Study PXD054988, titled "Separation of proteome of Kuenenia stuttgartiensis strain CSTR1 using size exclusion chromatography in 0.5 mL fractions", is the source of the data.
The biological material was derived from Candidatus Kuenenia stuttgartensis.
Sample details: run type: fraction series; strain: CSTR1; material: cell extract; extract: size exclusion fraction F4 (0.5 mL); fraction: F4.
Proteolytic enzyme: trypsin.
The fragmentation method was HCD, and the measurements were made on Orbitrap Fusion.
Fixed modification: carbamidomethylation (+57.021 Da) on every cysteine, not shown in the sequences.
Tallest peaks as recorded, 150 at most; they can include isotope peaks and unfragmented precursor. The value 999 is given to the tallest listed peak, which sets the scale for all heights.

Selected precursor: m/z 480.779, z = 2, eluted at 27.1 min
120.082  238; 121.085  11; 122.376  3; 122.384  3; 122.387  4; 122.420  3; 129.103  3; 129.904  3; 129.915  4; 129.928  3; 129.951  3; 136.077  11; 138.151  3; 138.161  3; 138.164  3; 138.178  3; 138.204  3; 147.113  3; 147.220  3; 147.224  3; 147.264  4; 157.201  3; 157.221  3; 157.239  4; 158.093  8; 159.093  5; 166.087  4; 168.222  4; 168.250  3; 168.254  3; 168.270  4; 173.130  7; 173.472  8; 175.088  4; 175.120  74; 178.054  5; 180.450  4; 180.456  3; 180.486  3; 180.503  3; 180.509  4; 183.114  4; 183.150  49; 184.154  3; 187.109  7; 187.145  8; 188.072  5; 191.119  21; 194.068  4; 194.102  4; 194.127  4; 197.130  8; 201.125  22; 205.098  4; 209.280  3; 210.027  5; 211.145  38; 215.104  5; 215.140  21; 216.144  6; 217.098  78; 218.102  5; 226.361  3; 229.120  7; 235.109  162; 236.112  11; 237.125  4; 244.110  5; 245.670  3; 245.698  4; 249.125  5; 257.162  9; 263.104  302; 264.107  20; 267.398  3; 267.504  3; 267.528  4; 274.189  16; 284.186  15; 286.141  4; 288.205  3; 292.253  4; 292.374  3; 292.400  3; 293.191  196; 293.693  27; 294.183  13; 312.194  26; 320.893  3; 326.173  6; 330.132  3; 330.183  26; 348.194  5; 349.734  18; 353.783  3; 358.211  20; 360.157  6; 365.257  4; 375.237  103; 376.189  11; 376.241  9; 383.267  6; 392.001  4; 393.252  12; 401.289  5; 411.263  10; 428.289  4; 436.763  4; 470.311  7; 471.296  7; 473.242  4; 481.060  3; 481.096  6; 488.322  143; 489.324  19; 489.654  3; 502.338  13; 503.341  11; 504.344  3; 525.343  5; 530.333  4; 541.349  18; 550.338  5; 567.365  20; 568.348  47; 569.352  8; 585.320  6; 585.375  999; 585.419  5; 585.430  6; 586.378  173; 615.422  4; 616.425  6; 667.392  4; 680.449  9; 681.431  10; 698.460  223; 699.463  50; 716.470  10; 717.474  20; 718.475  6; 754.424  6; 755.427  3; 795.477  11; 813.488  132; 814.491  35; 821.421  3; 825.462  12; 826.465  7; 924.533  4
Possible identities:
1. FDLPLTVR | 99%
Mods: none
Theoretical neutral mass: 959.5440 Da
Matched intensity: 85%
Backbone bonds with an ion: 7 of 7
Precursor neutral mass: 959.543 Da
Termini: one end was not made by the enzyme
Annotated peaks:
* 120.08 = F immonium
* 121.09 = F immonium M+1
* 158.09 = y(1)-NH3
* 173.13 = internal TV-CO
* 175.12 = y(1)
* 183.11 = internal TV-H2O
* 183.15 = internal LP-CO
* 184.15 = internal LP-CO M+1
* 187.15 = internal LT-CO
* 197.13 = internal LT-H2O
* 201.13 = internal TV
* 211.15 = internal LP
* 215.14 = internal LT
* 216.14 = internal LT M+1
* 229.12 = internal DL
* 235.11 = a(2)
* 236.11 = a(2) M+1
* 257.16 = y(2)-NH3
* 263.10 = b(2)
* 264.11 = b(2) M+1
* 274.19 = y(2)
* 284.19 = y(5)-H2O++
* 293.19 = y(5)++
* 293.69 = y(5)++ M+1
* 294.18 = internal PLT-H2O
* 312.19 = internal PLT
* 326.17 = internal DLP
* 348.19 = a(3)
* 349.73 = y(6)++
* 358.21 = y(3)-NH3
* 375.24 = y(3)
* 376.19 = b(3)
* 376.24 = y(3) M+1
* 411.26 = internal PLTV
* 470.31 = y(4)-H2O
* 471.30 = y(4)-NH3
* 473.24 = b(4)
* 488.32 = y(4)
* 489.32 = y(4) M+1
* 567.37 = y(5)-H2O
* 568.35 = y(5)-NH3
* 569.35 = y(5)-NH3 M+1
* 585.38 = y(5)
* 586.38 = y(5) M+1
* 680.45 = y(6)-H2O
* 681.43 = y(6)-NH3
* 698.46 = y(6)
* 699.46 = y(6) M+1
* 795.48 = y(7)-H2O
* 813.49 = y(7)
* 814.49 = y(7) M+1